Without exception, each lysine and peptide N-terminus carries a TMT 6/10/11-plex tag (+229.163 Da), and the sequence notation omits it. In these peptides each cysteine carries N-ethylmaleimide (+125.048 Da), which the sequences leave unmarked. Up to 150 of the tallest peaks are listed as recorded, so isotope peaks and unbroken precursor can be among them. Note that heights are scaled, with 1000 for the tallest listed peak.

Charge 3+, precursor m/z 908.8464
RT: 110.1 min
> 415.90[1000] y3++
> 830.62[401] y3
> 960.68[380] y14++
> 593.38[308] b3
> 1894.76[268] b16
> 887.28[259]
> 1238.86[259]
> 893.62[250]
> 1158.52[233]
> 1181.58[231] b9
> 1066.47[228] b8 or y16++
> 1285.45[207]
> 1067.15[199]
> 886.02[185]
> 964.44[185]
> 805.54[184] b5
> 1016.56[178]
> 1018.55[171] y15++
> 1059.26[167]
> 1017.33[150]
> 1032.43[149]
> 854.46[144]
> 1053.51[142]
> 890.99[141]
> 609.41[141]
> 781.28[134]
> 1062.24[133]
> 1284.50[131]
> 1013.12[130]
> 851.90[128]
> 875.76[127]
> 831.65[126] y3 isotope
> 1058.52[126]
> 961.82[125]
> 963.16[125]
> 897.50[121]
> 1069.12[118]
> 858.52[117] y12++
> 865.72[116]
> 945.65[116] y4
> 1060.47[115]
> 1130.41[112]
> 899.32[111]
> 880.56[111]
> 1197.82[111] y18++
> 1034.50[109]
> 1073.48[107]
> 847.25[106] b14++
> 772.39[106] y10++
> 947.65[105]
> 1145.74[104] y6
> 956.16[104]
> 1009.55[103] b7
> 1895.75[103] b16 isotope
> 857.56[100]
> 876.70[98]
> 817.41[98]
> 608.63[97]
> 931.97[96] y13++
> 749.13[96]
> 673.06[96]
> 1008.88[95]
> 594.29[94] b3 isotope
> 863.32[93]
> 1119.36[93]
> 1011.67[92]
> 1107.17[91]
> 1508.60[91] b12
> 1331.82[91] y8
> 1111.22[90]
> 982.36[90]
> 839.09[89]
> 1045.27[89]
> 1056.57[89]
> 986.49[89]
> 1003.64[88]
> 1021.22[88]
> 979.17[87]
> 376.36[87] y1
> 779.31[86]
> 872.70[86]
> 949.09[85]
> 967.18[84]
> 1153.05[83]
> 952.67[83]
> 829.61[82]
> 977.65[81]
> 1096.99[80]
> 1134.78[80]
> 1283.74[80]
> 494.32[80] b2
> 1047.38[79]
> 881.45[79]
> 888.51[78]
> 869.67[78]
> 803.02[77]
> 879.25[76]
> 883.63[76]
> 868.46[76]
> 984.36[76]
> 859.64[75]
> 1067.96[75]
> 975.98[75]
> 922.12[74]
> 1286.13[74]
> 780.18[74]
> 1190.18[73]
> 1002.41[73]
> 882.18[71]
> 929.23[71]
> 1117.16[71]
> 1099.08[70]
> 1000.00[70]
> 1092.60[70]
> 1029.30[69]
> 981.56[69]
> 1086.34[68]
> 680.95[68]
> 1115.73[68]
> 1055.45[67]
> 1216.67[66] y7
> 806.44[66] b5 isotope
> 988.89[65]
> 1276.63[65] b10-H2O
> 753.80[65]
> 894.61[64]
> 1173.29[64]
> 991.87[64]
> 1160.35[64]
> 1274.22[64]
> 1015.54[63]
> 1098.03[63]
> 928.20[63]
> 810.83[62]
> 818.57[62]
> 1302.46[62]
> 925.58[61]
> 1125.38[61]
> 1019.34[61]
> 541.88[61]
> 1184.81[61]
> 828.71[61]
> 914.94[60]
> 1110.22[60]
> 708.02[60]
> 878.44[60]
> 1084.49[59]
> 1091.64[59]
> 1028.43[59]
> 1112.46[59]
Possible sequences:
- TYVPDGFGDIVDALSDPKK - 0.99
Mods: only the fixed ones
Chemical formula: C116[13C]12H201N24[15N]3O37
Precursor mass error: +6.7 ppm
Cleavages seen: 15 of 18
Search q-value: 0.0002
Source protein: 1-phosphatidylinositol 4,5-bisphosphate phosphodiesterase (Plcb4, Q91UZ1)
Protein positions: 822-840
Species: Mus musculus
Residues the ladder does not order: G8-D9, I10-V11, P17-K18

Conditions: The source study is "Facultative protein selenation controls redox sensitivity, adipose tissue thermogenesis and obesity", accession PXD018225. This sample is of Mus musculus origin. The protein sample was treated with trypsin for digestion. Data were collected with CID fragmentation on LTQ Orbitrap Velos. Fragment tolerance: 0.5 m/z.